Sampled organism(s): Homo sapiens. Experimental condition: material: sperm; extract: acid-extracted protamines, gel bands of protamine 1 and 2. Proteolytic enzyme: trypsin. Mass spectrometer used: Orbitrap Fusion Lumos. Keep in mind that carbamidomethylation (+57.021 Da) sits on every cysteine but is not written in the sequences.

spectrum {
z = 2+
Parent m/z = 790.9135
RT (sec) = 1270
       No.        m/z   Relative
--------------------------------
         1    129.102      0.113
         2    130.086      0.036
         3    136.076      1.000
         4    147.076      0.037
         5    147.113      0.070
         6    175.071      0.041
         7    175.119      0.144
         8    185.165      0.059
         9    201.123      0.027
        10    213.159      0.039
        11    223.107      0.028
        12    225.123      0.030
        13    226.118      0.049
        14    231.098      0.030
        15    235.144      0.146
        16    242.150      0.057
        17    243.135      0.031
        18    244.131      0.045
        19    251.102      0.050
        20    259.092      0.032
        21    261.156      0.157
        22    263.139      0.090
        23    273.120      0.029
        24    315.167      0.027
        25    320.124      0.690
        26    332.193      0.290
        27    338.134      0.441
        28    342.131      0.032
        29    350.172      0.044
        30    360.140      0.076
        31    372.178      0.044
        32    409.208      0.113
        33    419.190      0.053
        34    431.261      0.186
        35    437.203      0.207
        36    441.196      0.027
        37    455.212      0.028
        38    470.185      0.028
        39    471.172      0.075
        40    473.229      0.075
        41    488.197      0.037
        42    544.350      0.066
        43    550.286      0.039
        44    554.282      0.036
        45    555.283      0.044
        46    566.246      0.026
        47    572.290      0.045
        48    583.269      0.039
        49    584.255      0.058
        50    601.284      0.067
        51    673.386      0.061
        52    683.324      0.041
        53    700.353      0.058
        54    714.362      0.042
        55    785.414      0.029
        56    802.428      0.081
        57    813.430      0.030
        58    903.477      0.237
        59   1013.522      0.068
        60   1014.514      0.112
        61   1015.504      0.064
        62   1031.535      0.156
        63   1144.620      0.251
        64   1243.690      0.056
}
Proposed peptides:
* SSYVLQTEELVANK: 99%
Modified residues: none | Elemental formula: C69H113N17O25 | Calculated mass: 1579.8094 Da | Mass error: +2.0 ppm | Share of listed intensity explained: 84% | Bonds covered: 12 of 13 | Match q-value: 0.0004 | Protein's organism: Homo sapiens | Termini: one end was not made by the enzyme
Interpreted peaks: 129.102: y1-H2O | 130.086: y1-NH3 | 136.076: immonium Y | 147.076: a2 | 147.113: y1 | 175.071: b2 | 185.165: int(VL-CO) | 213.159: int(VL) | 223.107: int(SY-CO) | 225.123: int(EL-H2O) | 231.098: int(TE) | 235.144: int(YV-CO) | 242.150: int(LQ) | 243.135: int(EL) | 244.131: y2-NH3 | 251.102: int(SY) | 259.092: int(EE) | 261.156: y2 | 263.139: int(YV) | 315.167: y3-NH3 | 320.124: b3-H2O | 332.193: y3 | 338.134: b3 | 342.131: int(TEE-H2O) | 350.172: int(SYV) | 360.140: int(TEE) | 372.178: int(EEL) | 409.208: a4 | 419.190: b4-H2O | 431.261: y4 | 437.203: b4 | 488.197: int(QTEE) | 544.350: y5 | 550.286: b5 | 673.386: y6 | 802.428: y7 | 903.477: y8 | 1013.522: y9-H2O | 1014.514: y9-NH3 | 1031.535: y9 | 1144.620: y10 | 1243.690: y11